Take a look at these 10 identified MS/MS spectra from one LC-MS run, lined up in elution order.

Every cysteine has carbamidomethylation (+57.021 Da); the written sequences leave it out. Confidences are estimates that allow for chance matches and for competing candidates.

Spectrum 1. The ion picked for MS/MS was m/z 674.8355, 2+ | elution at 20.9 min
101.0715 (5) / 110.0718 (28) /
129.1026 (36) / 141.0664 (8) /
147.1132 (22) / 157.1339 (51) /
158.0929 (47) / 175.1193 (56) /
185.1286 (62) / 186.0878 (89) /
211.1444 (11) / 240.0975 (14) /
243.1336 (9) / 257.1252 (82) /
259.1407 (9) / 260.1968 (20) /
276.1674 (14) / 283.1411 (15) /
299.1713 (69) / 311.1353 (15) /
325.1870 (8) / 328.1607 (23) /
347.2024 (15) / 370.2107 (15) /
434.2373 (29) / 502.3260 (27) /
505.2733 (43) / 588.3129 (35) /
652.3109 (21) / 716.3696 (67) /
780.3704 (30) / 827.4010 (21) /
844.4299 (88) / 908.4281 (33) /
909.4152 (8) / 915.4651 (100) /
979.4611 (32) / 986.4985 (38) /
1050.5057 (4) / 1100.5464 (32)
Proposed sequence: IANAAQQM(ox)ASATR, probability 0.99
Precursor error: -0.0 ppm; Bond coverage: 11 of 12
Fragment matches:
101.0715 (5) (imm. Q) / 110.0718 (28) (unassigned) /
129.1026 (36) (unassigned) / 141.0664 (8) (unassigned) /
147.1132 (22) (unassigned) / 157.1339 (51) (a2) /
158.0929 (47) (y1-NH3) / 175.1193 (56) (y1) /
185.1286 (62) (b2) / 186.0878 (89) (unassigned) /
211.1444 (11) (unassigned) / 240.0975 (14) (unassigned) /
243.1336 (9) (unassigned) / 257.1252 (82) (int(ANA)) /
259.1407 (9) (y2-NH3) / 260.1968 (20) (unassigned) /
276.1674 (14) (y2) / 283.1411 (15) (unassigned) /
299.1713 (69) (b3) / 311.1353 (15) (unassigned) /
325.1870 (8) (unassigned) / 328.1607 (23) (int(AQQ)) /
347.2024 (15) (y3) / 370.2107 (15) (b4) /
434.2373 (29) (y4) / 502.3260 (27) (unassigned) /
505.2733 (43) (y5) / 588.3129 (35) (y6-CH4SO) /
652.3109 (21) (y6) / 716.3696 (67) (y7-CH4SO) /
780.3704 (30) (y7) / 827.4010 (21) (unassigned) /
844.4299 (88) (y8-CH4SO) / 908.4281 (33) (y8) /
909.4152 (8) (unassigned) / 915.4651 (100) (y9-CH4SO) /
979.4611 (32) (y9) / 986.4985 (38) (y10-CH4SO) /
1050.5057 (4) (y10) / 1100.5464 (32) (y11-CH4SO)

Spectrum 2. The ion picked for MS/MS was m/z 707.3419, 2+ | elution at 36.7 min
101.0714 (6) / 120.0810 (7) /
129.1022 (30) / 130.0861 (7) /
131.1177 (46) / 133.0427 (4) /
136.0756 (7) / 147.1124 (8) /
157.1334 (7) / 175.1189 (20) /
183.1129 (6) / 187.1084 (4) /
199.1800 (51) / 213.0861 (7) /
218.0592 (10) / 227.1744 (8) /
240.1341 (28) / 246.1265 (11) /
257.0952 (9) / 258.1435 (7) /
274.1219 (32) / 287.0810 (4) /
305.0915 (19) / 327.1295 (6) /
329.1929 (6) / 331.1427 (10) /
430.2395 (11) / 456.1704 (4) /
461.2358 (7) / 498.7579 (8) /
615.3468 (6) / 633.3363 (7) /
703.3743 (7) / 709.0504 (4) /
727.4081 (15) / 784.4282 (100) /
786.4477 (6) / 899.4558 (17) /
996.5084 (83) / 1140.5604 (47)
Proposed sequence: LCGSPDGPSITGPR, probability 0.99
Precursor error: -1.8 ppm; Bond coverage: 9 of 13
Fragment matches:
101.0714 (6) (unassigned) / 120.0810 (7) (unassigned) /
129.1022 (30) (unassigned) / 130.0861 (7) (unassigned) /
131.1177 (46) (unassigned) / 133.0427 (4) (imm. C(cam)) /
136.0756 (7) (unassigned) / 147.1124 (8) (unassigned) /
157.1334 (7) (unassigned) / 175.1189 (20) (y1) /
183.1129 (6) (unassigned) / 187.1084 (4) (unassigned) /
199.1800 (51) (unassigned) / 213.0861 (7) (int(PD)) /
218.0592 (10) (int(CG)) / 227.1744 (8) (unassigned) /
240.1341 (28) (unassigned) / 246.1265 (11) (a2) /
257.0952 (9) (unassigned) / 258.1435 (7) (unassigned) /
274.1219 (32) (b2) / 287.0810 (4) (int(CGS-H2O)) /
305.0915 (19) (int(CGS)) / 327.1295 (6) (unassigned) /
329.1929 (6) (y3) / 331.1427 (10) (b3) /
430.2395 (11) (y4) / 456.1704 (4) (unassigned) /
461.2358 (7) (unassigned) / 498.7579 (8) (y10^2) /
615.3468 (6) (unassigned) / 633.3363 (7) (unassigned) /
703.3743 (7) (unassigned) / 709.0504 (4) (unassigned) /
727.4081 (15) (y7) / 784.4282 (100) (y8) /
786.4477 (6) (unassigned) / 899.4558 (17) (y9) /
996.5084 (83) (y10) / 1140.5604 (47) (y12)

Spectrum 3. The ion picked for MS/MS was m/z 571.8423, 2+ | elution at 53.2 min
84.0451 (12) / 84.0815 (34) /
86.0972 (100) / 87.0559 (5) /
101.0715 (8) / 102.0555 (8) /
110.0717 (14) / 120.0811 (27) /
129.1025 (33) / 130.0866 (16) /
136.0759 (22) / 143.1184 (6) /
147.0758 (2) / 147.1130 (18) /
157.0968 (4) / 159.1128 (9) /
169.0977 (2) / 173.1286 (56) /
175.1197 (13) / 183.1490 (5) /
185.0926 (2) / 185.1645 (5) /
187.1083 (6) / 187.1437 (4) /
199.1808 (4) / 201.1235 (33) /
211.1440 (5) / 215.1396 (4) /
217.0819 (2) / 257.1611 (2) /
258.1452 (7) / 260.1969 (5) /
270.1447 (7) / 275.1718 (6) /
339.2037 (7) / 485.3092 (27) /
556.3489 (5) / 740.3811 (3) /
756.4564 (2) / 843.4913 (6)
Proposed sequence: SLVSSLAPLQK, probability 0.99
Precursor error: -0.5 ppm; Bond coverage: 7 of 10
Fragment matches:
84.0451 (12) (imm. Q-NH3) / 84.0815 (34) (imm. K-NH3) /
86.0972 (100) (imm. L/I) / 87.0559 (5) (unassigned) /
101.0715 (8) (imm. Q) / 102.0555 (8) (unassigned) /
110.0717 (14) (unassigned) / 120.0811 (27) (unassigned) /
129.1025 (33) (y1-H2O) / 130.0866 (16) (y1-NH3) /
136.0759 (22) (unassigned) / 143.1184 (6) (unassigned) /
147.0758 (2) (unassigned) / 147.1130 (18) (y1) /
157.0968 (4) (unassigned) / 159.1128 (9) (int(VS-CO)) /
169.0977 (2) (int(AP)) / 173.1286 (56) (a2) /
175.1197 (13) (unassigned) / 183.1490 (5) (int(PL-CO)) /
185.0926 (2) (unassigned) / 185.1645 (5) (unassigned) /
187.1083 (6) (int(VS)) / 187.1437 (4) (unassigned) /
199.1808 (4) (unassigned) / 201.1235 (33) (b2) /
211.1440 (5) (int(PL)) / 215.1396 (4) (unassigned) /
217.0819 (2) (unassigned) / 257.1611 (2) (y2-H2O) /
258.1452 (7) (y2-NH3) / 260.1969 (5) (unassigned) /
270.1447 (7) (unassigned) / 275.1718 (6) (y2) /
339.2037 (7) (int(PLQ)) / 485.3092 (27) (y4) /
556.3489 (5) (y5) / 740.3811 (3) (unassigned) /
756.4564 (2) (y7) / 843.4913 (6) (y8)

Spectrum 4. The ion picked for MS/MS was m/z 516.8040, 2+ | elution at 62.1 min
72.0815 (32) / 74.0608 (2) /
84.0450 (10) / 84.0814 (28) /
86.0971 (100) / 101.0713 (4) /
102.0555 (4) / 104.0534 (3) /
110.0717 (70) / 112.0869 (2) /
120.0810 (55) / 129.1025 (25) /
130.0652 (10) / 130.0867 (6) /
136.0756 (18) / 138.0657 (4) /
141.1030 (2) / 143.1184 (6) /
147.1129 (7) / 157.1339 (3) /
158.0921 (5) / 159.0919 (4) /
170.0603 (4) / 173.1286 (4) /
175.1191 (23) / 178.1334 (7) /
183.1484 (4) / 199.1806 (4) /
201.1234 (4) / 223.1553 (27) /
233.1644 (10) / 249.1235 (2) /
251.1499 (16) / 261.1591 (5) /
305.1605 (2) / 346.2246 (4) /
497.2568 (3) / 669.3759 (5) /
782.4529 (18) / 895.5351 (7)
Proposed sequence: HLISLFFR, probability 0.99
Precursor error: +1.8 ppm; Bond coverage: 4 of 7
Fragment matches:
72.0815 (32) (unassigned) / 74.0608 (2) (unassigned) /
84.0450 (10) (unassigned) / 84.0814 (28) (unassigned) /
86.0971 (100) (imm. L/I) / 101.0713 (4) (unassigned) /
102.0555 (4) (unassigned) / 104.0534 (3) (unassigned) /
110.0717 (70) (imm. H) / 112.0869 (2) (imm. R-NH3) /
120.0810 (55) (imm. F) / 129.1025 (25) (unassigned) /
130.0652 (10) (unassigned) / 130.0867 (6) (unassigned) /
136.0756 (18) (unassigned) / 138.0657 (4) (unassigned) /
141.1030 (2) (unassigned) / 143.1184 (6) (unassigned) /
147.1129 (7) (unassigned) / 157.1339 (3) (unassigned) /
158.0921 (5) (y1-NH3) / 159.0919 (4) (unassigned) /
170.0603 (4) (unassigned) / 173.1286 (4) (int(IS-CO)) /
175.1191 (23) (y1) / 178.1334 (7) (unassigned) /
183.1484 (4) (unassigned) / 199.1806 (4) (unassigned) /
201.1234 (4) (int(IS)) / 223.1553 (27) (a2) /
233.1644 (10) (int(LF-CO)) / 249.1235 (2) (unassigned) /
251.1499 (16) (b2) / 261.1591 (5) (int(LF)) /
305.1605 (2) (y2-NH3) / 346.2246 (4) (b3-H2O) /
497.2568 (3) (unassigned) / 669.3759 (5) (y5) /
782.4529 (18) (y6) / 895.5351 (7) (y7)

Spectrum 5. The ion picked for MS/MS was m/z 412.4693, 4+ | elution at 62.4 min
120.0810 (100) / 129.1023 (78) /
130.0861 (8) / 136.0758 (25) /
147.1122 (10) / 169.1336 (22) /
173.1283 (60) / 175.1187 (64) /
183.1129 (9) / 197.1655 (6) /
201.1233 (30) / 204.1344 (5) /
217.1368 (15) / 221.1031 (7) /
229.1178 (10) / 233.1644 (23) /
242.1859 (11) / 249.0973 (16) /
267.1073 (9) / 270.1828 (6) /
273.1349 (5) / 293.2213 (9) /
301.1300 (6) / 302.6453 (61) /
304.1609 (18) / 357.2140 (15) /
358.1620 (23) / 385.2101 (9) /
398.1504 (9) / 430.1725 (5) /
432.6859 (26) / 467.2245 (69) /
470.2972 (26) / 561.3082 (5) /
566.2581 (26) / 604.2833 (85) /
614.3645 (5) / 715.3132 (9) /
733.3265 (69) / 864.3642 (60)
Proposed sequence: LKLDLSLMEHYER, probability 0.99
Precursor error: -1.0 ppm; Bond coverage: 8 of 12
Fragment matches:
120.0810 (100) (unassigned) / 129.1023 (78) (unassigned) /
130.0861 (8) (unassigned) / 136.0758 (25) (imm. Y) /
147.1122 (10) (unassigned) / 169.1336 (22) (b3-H2O^2) /
173.1283 (60) (int(LS-CO)) / 175.1187 (64) (y1) /
183.1129 (9) (int(LS-H2O)) / 197.1655 (6) (unassigned) /
201.1233 (30) (int(LS)) / 204.1344 (5) (unassigned) /
217.1368 (15) (unassigned) / 221.1031 (7) (unassigned) /
229.1178 (10) (int(LD)) / 233.1644 (23) (unassigned) /
242.1859 (11) (b2) / 249.0973 (16) (int(EH-H2O)) /
267.1073 (9) (int(EH)) / 270.1828 (6) (unassigned) /
273.1349 (5) (int(HY-CO)) / 293.2213 (9) (unassigned) /
301.1300 (6) (int(HY)) / 302.6453 (61) (y4^2) /
304.1609 (18) (y2) / 357.2140 (15) (int(KLD)) /
358.1620 (23) (y5-H2O^2) / 385.2101 (9) (unassigned) /
398.1504 (9) (int(MEH)) / 430.1725 (5) (int(EHY)) /
432.6859 (26) (y6^2) / 467.2245 (69) (y3) /
470.2972 (26) (b4) / 561.3082 (5) (unassigned) /
566.2581 (26) (unassigned) / 604.2833 (85) (y4) /
614.3645 (5) (unassigned) / 715.3132 (9) (y5-H2O) /
733.3265 (69) (y5) / 864.3642 (60) (y6)

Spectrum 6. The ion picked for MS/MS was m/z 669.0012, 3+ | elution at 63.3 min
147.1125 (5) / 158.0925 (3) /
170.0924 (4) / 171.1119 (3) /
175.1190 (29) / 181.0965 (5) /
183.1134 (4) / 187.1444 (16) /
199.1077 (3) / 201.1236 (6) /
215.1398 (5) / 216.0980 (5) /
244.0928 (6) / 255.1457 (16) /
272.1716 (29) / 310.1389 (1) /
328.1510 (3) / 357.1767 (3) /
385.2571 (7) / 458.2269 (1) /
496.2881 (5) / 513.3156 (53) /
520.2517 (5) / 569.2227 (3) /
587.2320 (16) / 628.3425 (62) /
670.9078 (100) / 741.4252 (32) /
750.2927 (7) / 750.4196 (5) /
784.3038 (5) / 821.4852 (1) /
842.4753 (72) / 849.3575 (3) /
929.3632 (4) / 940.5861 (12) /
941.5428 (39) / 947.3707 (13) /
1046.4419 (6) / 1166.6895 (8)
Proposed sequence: GGTPTESGDYVVTLDQIPR, probability 0.99
Precursor error: +0.9 ppm; Bond coverage: 9 of 18
Fragment matches:
147.1125 (5) (unassigned) / 158.0925 (3) (y1-NH3) /
170.0924 (4) (unassigned) / 171.1119 (3) (int(TP-CO)) /
175.1190 (29) (y1) / 181.0965 (5) (int(TP-H2O)) /
183.1134 (4) (int(VT-H2O)) / 187.1444 (16) (int(TL-CO)) /
199.1077 (3) (int(TP)) / 201.1236 (6) (int(VT)) /
215.1398 (5) (int(TL)) / 216.0980 (5) (b3) /
244.0928 (6) (int(DQ)) / 255.1457 (16) (y2-NH3) /
272.1716 (29) (y2) / 310.1389 (1) (int(PTE-H2O)) /
328.1510 (3) (int(PTE)) / 357.1767 (3) (int(LDQ)) /
385.2571 (7) (y3) / 458.2269 (1) (int(TLDQ)) /
496.2881 (5) (y4-NH3) / 513.3156 (53) (y4) /
520.2517 (5) (unassigned) / 569.2227 (3) (unassigned) /
587.2320 (16) (int(PTESGD)) / 628.3425 (62) (y5) /
670.9078 (100) (unassigned) / 741.4252 (32) (y6) /
750.2927 (7) (unassigned) / 750.4196 (5) (unassigned) /
784.3038 (5) (unassigned) / 821.4852 (1) (unassigned) /
842.4753 (72) (y7) / 849.3575 (3) (unassigned) /
929.3632 (4) (unassigned) / 940.5861 (12) (unassigned) /
941.5428 (39) (y8) / 947.3707 (13) (b10-H2O) /
1046.4419 (6) (b11-H2O) / 1166.6895 (8) (unassigned)

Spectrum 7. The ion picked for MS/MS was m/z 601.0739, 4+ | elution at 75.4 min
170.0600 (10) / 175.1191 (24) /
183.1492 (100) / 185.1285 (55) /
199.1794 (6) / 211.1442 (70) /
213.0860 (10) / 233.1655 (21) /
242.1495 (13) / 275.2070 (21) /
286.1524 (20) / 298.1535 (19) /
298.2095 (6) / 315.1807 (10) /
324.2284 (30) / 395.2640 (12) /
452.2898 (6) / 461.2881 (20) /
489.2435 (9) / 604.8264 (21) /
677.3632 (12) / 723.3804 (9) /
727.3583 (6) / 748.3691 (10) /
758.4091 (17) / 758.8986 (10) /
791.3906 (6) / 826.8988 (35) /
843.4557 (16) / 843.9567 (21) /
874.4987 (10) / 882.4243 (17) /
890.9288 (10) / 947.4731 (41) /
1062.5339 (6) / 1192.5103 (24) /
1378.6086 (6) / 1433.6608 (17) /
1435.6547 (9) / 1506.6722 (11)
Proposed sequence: AILPILQAEEDERFVSEWKK, probability 0.99
Precursor error: -1.0 ppm; Bond coverage: 11 of 19
Fragment matches:
170.0600 (10) (unassigned) / 175.1191 (24) (unassigned) /
183.1492 (100) (unassigned) / 185.1285 (55) (b2) /
199.1794 (6) (unassigned) / 211.1442 (70) (unassigned) /
213.0860 (10) (unassigned) / 233.1655 (21) (unassigned) /
242.1495 (13) (unassigned) / 275.2070 (21) (y2) /
286.1524 (20) (unassigned) / 298.1535 (19) (unassigned) /
298.2095 (6) (b3) / 315.1807 (10) (unassigned) /
324.2284 (30) (int(ILP)) / 395.2640 (12) (b4) /
452.2898 (6) (int(PILQ)) / 461.2881 (20) (y3) /
489.2435 (9) (unassigned) / 604.8264 (21) (y9^2) /
677.3632 (12) (y5) / 723.3804 (9) (unassigned) /
727.3583 (6) (unassigned) / 748.3691 (10) (unassigned) /
758.4091 (17) (y6-H2O) / 758.8986 (10) (unassigned) /
791.3906 (6) (y12^2) / 826.8988 (35) (y13^2) /
843.4557 (16) (unassigned) / 843.9567 (21) (unassigned) /
874.4987 (10) (unassigned) / 882.4243 (17) (y14-NH3^2) /
890.9288 (10) (y14^2) / 947.4731 (41) (y15^2) /
1062.5339 (6) (unassigned) / 1192.5103 (24) (unassigned) /
1378.6086 (6) (unassigned) / 1433.6608 (17) (unassigned) /
1435.6547 (9) (unassigned) / 1506.6722 (11) (unassigned)

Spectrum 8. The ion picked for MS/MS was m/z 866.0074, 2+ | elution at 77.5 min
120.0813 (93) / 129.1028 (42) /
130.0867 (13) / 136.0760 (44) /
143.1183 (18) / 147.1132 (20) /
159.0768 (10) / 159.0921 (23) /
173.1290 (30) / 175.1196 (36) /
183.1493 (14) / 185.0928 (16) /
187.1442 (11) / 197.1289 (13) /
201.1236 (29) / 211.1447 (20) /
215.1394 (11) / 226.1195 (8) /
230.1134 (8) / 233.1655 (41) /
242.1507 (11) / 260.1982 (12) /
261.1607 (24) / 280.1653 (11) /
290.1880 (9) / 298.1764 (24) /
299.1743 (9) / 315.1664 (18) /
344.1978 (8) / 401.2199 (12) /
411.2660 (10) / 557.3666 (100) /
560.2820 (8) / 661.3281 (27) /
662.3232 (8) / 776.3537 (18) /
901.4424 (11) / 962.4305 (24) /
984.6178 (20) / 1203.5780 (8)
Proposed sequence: FLTGASAVGSVAIPSILK, probability 0.90
Precursor error: +1.4 ppm; Bond coverage: 5 of 17
Fragment matches:
120.0813 (93) (imm. F) / 129.1028 (42) (y1-H2O) /
130.0867 (13) (y1-NH3) / 136.0760 (44) (unassigned) /
143.1183 (18) (unassigned) / 147.1132 (20) (y1) /
159.0768 (10) (unassigned) / 159.0921 (23) (unassigned) /
173.1290 (30) (unassigned) / 175.1196 (36) (unassigned) /
183.1493 (14) (unassigned) / 185.0928 (16) (unassigned) /
187.1442 (11) (unassigned) / 197.1289 (13) (unassigned) /
201.1236 (29) (unassigned) / 211.1447 (20) (unassigned) /
215.1394 (11) (unassigned) / 226.1195 (8) (unassigned) /
230.1134 (8) (int(TGA)) / 233.1655 (41) (a2) /
242.1507 (11) (unassigned) / 260.1982 (12) (y2) /
261.1607 (24) (b2) / 280.1653 (11) (int(IPS-H2O)) /
290.1880 (9) (unassigned) / 298.1764 (24) (int(IPS)) /
299.1743 (9) (unassigned) / 315.1664 (18) (int(SAVG)) /
344.1978 (8) (b3-H2O) / 401.2199 (12) (b4-H2O) /
411.2660 (10) (unassigned) / 557.3666 (100) (y5) /
560.2820 (8) (unassigned) / 661.3281 (27) (unassigned) /
662.3232 (8) (unassigned) / 776.3537 (18) (unassigned) /
901.4424 (11) (unassigned) / 962.4305 (24) (unassigned) /
984.6178 (20) (y10) / 1203.5780 (8) (unassigned)

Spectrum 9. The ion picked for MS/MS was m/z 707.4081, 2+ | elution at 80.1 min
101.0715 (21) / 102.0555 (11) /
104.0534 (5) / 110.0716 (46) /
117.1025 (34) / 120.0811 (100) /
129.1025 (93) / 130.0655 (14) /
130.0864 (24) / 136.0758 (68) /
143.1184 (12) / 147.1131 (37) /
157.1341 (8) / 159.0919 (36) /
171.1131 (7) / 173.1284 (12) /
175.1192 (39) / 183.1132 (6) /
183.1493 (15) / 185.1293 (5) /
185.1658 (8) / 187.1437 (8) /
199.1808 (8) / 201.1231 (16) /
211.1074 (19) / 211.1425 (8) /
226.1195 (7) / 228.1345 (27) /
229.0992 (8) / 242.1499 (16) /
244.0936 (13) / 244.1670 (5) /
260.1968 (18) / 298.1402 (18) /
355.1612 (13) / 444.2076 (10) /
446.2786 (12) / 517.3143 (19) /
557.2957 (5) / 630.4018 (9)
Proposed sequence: VQDSLQIIAWLK, probability 0.99
Precursor error: -0.8 ppm; Bond coverage: 6 of 11
Fragment matches:
101.0715 (21) (imm. Q) / 102.0555 (11) (unassigned) /
104.0534 (5) (unassigned) / 110.0716 (46) (unassigned) /
117.1025 (34) (unassigned) / 120.0811 (100) (unassigned) /
129.1025 (93) (y1-H2O) / 130.0655 (14) (unassigned) /
130.0864 (24) (y1-NH3) / 136.0758 (68) (unassigned) /
143.1184 (12) (unassigned) / 147.1131 (37) (y1) /
157.1341 (8) (unassigned) / 159.0919 (36) (imm. W) /
171.1131 (7) (unassigned) / 173.1284 (12) (unassigned) /
175.1192 (39) (unassigned) / 183.1132 (6) (unassigned) /
183.1493 (15) (unassigned) / 185.1293 (5) (unassigned) /
185.1658 (8) (unassigned) / 187.1437 (8) (unassigned) /
199.1808 (8) (unassigned) / 201.1231 (16) (unassigned) /
211.1074 (19) (b2-NH3) / 211.1425 (8) (unassigned) /
226.1195 (7) (unassigned) / 228.1345 (27) (b2) /
229.0992 (8) (unassigned) / 242.1499 (16) (unassigned) /
244.0936 (13) (unassigned) / 244.1670 (5) (unassigned) /
260.1968 (18) (y2) / 298.1402 (18) (unassigned) /
355.1612 (13) (unassigned) / 444.2076 (10) (int(QDSL)) /
446.2786 (12) (y3) / 517.3143 (19) (y4) /
557.2957 (5) (unassigned) / 630.4018 (9) (y5)

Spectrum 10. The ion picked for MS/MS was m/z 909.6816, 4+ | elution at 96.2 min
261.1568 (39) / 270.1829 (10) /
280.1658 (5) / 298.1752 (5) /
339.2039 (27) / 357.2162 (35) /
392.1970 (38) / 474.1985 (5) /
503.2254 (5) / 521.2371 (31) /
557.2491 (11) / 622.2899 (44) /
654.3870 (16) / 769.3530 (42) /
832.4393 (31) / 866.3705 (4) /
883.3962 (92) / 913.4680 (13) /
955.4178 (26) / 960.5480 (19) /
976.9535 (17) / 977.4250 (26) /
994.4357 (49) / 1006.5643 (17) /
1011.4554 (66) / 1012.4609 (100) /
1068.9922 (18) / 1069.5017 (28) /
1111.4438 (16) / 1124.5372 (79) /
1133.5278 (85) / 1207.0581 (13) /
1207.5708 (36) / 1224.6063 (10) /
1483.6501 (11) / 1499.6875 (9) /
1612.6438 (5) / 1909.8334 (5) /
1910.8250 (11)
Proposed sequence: DKLPSIGSDLEGDGDAHMNALEFVLQNFTEMNK, probability 0.99
Precursor error: +1.5 ppm; Bond coverage: 17 of 32
Fragment matches:
261.1568 (39) (y2) / 270.1829 (10) (unassigned) /
280.1658 (5) (int(LPS-H2O)) / 298.1752 (5) (int(LPS)) /
339.2039 (27) (b3-H2O) / 357.2162 (35) (b3) /
392.1970 (38) (y3) / 474.1985 (5) (unassigned) /
503.2254 (5) (y4-H2O) / 521.2371 (31) (y4) /
557.2491 (11) (unassigned) / 622.2899 (44) (y5) /
654.3870 (16) (b6) / 769.3530 (42) (y6) /
832.4393 (31) (unassigned) / 866.3705 (4) (y7-NH3) /
883.3962 (92) (y7) / 913.4680 (13) (b9) /
955.4178 (26) (unassigned) / 960.5480 (19) (unassigned) /
976.9535 (17) (b19^2) / 977.4250 (26) (unassigned) /
994.4357 (49) (y8-NH3) / 1006.5643 (17) (unassigned) /
1011.4554 (66) (y8) / 1012.4609 (100) (b20^2) /
1068.9922 (18) (b21^2) / 1069.5017 (28) (b21^2 M+1) /
1111.4438 (16) (unassigned) / 1124.5372 (79) (y9) /
1133.5278 (85) (b22^2) / 1207.0581 (13) (b23^2) /
1207.5708 (36) (unassigned) / 1224.6063 (10) (unassigned) /
1483.6501 (11) (unassigned) / 1499.6875 (9) (b15) /
1612.6438 (5) (unassigned) / 1909.8334 (5) (unassigned) /
1910.8250 (11) (unassigned)

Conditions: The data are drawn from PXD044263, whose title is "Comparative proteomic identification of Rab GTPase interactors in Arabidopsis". Sample organism: Arabidopsis thaliana. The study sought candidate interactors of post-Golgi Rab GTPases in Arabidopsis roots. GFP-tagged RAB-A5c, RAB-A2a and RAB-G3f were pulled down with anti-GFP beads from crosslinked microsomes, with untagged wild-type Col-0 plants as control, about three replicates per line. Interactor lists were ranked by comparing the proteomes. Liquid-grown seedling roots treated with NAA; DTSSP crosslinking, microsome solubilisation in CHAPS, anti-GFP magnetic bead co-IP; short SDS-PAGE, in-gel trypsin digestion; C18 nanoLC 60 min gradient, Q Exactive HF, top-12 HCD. Peptides were generated by digestion with trypsin.